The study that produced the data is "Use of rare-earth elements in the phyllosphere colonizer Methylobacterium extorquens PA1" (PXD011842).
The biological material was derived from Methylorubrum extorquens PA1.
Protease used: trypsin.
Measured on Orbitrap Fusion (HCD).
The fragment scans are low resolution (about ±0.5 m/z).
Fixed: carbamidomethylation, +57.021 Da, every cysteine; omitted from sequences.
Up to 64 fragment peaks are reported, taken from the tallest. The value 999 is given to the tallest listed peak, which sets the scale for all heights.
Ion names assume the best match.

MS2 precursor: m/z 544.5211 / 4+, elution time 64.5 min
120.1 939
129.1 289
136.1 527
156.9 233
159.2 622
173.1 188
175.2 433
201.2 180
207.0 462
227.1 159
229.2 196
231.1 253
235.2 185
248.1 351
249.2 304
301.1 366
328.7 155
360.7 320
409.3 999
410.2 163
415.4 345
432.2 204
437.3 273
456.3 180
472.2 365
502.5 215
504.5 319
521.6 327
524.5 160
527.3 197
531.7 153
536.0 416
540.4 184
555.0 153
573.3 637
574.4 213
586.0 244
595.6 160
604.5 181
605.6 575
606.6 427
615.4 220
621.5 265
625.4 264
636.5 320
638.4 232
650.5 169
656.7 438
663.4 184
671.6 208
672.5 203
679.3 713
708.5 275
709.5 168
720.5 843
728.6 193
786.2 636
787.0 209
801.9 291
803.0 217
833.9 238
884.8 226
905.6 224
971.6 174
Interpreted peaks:
175.2	y1
409.3	y3
605.6	y5
720.5	y6
586.0	y10 2+
621.5	y11 2+
679.3	y12 2+
801.9	y14 2+
502.5	b5
573.3	b6
636.5	b12 2+
786.2	b15 2+
229.2	y2-NH3
360.7	b7 2+ or y6 2+
728.6	y13 2+ or b14 2+
540.4	precursor-H2O 4+
120.1	Imm-F
136.1	Imm-Y
410.2	y3 13C
574.4	b6 13C
Likeliest peptide: KGGVCAFVDAEHALDPVYAR
Match probability: 0.99
Molecular formula: C96H147N27O29S
Calculated mass: 2174.0579 Da
From protein: Protein RecA (recA, A0A1S1P431)
Taxon: Methylorubrum extorquens